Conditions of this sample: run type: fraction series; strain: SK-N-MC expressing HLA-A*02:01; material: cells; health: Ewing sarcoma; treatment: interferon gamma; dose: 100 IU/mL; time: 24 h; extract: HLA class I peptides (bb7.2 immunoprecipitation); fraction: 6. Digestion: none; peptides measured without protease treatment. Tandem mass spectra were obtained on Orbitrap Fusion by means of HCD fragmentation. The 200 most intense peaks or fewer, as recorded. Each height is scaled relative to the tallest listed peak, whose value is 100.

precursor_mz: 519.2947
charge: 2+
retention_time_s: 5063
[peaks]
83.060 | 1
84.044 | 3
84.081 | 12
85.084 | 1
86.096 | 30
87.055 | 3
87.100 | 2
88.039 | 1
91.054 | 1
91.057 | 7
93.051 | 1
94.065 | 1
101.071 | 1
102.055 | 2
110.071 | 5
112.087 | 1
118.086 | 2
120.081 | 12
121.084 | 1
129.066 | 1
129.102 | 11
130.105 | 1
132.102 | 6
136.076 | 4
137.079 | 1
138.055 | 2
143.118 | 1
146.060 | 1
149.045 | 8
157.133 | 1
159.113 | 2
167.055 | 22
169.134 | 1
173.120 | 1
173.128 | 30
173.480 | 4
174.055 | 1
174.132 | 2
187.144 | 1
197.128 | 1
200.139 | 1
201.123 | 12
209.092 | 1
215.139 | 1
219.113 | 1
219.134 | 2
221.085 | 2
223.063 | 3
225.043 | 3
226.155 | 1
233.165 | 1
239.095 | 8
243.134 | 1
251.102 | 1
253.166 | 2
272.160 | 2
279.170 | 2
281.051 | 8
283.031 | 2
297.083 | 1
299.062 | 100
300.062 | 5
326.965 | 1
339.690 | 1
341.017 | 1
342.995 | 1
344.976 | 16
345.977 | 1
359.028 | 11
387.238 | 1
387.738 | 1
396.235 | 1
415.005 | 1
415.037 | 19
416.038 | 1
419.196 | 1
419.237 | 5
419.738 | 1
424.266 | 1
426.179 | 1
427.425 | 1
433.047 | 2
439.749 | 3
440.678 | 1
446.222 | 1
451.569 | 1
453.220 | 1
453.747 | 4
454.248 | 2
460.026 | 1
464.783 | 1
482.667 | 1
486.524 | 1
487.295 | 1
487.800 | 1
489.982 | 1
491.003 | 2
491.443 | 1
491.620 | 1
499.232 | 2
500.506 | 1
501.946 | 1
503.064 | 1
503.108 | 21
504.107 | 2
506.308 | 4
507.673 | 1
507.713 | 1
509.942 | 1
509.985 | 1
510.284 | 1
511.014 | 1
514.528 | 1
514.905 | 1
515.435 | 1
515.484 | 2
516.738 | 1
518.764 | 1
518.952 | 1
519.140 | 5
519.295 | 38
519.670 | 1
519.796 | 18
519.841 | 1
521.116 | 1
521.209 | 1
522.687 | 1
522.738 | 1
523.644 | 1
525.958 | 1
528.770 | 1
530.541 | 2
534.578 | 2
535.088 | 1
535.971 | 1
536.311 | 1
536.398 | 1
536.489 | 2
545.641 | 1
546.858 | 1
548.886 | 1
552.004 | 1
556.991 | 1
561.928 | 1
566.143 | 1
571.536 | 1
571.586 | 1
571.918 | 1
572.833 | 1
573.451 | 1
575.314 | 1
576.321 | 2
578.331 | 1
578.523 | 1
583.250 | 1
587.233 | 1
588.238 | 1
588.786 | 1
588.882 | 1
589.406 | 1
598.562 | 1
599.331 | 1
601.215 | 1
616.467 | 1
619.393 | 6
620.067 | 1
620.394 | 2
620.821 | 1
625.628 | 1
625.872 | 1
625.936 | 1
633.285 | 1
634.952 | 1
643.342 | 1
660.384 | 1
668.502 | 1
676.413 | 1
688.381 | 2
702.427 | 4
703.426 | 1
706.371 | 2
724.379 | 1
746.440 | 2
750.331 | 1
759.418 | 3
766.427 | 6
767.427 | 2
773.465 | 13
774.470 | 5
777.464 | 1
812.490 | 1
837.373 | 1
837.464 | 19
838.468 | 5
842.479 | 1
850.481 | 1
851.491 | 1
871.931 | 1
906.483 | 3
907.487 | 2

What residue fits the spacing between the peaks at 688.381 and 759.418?
gap=71.037; residue=alanine (A); residue mass=71.037

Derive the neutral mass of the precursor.
1036.575 Da, found by subtracting 1.00728 from the m/z and multiplying the difference by 2.

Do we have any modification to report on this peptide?
Yes (oxidation on M4).

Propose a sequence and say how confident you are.
SLAM[Oxidation]LRAFL
Estimated confidence: 0.99
Alternative assignments: none in contention

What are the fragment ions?
519.30  prec++
173.13  a2
86.10  immonium L/I
837.46  y7
519.80  prec++ M+1
773.47  y7-CH4SO
120.08  immonium F
201.12  b2
766.43  y6
619.39  y5
132.10  y1
838.47  y7 M+1
774.47  y7-CH4SO M+1
419.24  y7++
453.75  b8++
702.43  y6-CH4SO
506.31  y4
759.42  b7
906.48  b8
272.16  b3
688.38  b6
279.17  y2
620.39  y5 M+1
454.25  b8++ M+1
767.43  y6 M+1
174.13  a2 M+1
87.10  immonium L/I M+1
907.49  b8 M+1
660.38  a6
121.08  immonium F M+1
487.30  prec-CH4SO++
703.43  y6-CH4SO M+1
419.74  y7++ M+1
510.28  prec-H2O++
419.20  b4
387.24  y7-CH4SO++
112.09  immonium R-NH3
487.80  prec-CH4SO++ M+1

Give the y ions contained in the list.
y1, y2, y4, y5, y6 and y7.

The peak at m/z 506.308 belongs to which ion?
mz=506.308; ion=y4; description=the last 4 residues (RAFL), charge 1+

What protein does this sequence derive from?
Rho GTPase-activating protein 35 (ARHGAP35, Q9NRY4), residues 866 to 874.

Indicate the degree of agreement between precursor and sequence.
The mass error is +0.9 ppm, as the calculated m/z is 519.2942.